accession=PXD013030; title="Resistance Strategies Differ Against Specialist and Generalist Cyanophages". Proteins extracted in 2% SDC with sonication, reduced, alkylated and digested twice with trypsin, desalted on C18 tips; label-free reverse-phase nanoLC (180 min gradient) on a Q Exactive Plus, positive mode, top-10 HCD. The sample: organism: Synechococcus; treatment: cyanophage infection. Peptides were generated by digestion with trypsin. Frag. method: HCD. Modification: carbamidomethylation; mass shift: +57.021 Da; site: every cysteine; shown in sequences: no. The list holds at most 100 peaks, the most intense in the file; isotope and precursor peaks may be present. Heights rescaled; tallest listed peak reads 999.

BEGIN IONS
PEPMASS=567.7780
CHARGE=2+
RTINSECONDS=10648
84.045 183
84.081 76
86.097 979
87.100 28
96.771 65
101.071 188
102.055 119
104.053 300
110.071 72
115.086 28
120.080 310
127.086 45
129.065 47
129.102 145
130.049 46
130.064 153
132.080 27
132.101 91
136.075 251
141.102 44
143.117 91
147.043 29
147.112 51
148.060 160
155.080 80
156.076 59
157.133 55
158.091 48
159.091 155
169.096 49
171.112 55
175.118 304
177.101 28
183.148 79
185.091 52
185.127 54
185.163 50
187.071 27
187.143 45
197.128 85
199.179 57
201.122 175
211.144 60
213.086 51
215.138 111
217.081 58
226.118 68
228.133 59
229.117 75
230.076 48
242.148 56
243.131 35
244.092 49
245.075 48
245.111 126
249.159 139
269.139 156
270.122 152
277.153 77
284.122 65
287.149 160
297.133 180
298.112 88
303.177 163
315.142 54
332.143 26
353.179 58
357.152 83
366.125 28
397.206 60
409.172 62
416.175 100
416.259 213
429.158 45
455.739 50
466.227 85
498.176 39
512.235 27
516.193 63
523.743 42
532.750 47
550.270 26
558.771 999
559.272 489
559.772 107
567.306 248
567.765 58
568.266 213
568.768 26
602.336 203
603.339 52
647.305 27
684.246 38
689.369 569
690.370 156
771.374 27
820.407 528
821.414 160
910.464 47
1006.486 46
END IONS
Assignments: imm Q-NH3 (84.045); imm L/I (86.097); imm L/I 13C (87.100); a1 (101.071); imm M (104.053); y1-NH3 (158.091); imm W (159.091); y1 (175.118); internal-IQ (242.148); a2 (287.149); b2-H2O (297.133); y2 (303.177); b2 (315.142); y3 (416.259); b3-NH3 (429.158); b4-NH3 (516.193); prec-H2O++ (558.771); prec-H2O++ 13C (559.272); prec-H2O++ 13C2 (559.772); y4 (602.336); y4 13C (603.339); y5 (689.369); y5 13C (690.370); y6 (820.407); y6 13C (821.414); y7 (1006.486)
Leading candidate: QWMSWIQR
Reliability: 0.99
Other possibilities: none
Mods: none
Chemical formula: C52H75N15O12S
Error: -2.3 ppm
Intensity explained: 53%
Observed mass: 1133.541 Da
Peptide ends: one end was not made by the enzyme
Order not fixed by the main ion series: none